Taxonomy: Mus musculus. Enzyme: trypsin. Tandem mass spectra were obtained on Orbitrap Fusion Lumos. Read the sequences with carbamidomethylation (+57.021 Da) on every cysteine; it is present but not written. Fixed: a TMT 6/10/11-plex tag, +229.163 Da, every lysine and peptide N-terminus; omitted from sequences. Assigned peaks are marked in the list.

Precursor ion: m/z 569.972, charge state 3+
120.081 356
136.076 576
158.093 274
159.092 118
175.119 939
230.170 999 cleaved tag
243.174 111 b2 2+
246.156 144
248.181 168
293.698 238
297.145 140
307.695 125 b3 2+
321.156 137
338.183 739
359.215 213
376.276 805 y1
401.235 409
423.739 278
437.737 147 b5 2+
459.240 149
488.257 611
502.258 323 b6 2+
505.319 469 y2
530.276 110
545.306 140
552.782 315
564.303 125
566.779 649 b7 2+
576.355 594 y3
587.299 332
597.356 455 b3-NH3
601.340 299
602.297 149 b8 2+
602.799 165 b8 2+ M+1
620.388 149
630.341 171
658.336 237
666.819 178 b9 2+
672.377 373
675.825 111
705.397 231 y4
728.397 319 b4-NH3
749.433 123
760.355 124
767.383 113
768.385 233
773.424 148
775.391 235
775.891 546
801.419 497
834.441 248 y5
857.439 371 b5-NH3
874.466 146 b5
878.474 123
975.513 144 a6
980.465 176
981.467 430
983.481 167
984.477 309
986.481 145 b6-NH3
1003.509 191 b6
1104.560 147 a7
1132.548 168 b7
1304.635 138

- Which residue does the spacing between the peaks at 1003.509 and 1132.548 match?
  The interval measures 129.039 and matches glutamate (E), residue mass 129.043.

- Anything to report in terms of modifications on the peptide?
  No.

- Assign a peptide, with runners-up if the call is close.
  - VREMEEEAEK, firm, 99%

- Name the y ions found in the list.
  y1, y2, y3, y4 and y5.